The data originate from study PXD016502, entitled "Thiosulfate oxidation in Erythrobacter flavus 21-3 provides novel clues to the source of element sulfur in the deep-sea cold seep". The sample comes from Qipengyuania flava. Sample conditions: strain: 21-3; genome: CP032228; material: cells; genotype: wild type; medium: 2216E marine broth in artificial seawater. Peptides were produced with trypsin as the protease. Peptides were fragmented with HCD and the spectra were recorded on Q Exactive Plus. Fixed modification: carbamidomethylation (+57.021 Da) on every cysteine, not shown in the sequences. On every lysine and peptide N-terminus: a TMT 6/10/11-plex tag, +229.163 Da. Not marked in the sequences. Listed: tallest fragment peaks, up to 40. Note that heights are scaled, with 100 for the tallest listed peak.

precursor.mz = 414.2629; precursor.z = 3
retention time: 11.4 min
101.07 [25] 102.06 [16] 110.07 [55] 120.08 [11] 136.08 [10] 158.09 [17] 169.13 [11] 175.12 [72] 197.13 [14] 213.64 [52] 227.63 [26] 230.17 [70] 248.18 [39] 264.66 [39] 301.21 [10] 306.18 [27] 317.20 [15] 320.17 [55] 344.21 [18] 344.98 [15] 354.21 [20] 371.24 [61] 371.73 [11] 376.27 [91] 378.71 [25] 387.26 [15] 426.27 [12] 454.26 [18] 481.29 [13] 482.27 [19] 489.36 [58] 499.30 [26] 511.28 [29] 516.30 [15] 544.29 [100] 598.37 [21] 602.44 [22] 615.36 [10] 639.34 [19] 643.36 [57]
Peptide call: SHGQLLK (prob. 99%)
Modified residues: only the fixed ones
Error: -2.9 ppm
Bonds covered: 6 of 6
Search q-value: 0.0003
Protein: 3-hydroxybutyrate dehydrogenase (bdhA, A0A3T1CJF7)
Location: 2-8
Taxon: Qipengyuania flava
Residues the ladder does not order: none
Interpreted peaks: {"101.07": "Imm-Q", "110.07": "Imm-H", "227.63": "b2^2", "230.17": "tag ion", "317.20": "b1", "320.17": "b4^2", "376.27": "y1", "426.27": "a2", "454.26": "b2", "489.36": "y2", "511.28": "b3", "602.44": "y3", "639.34": "b4"}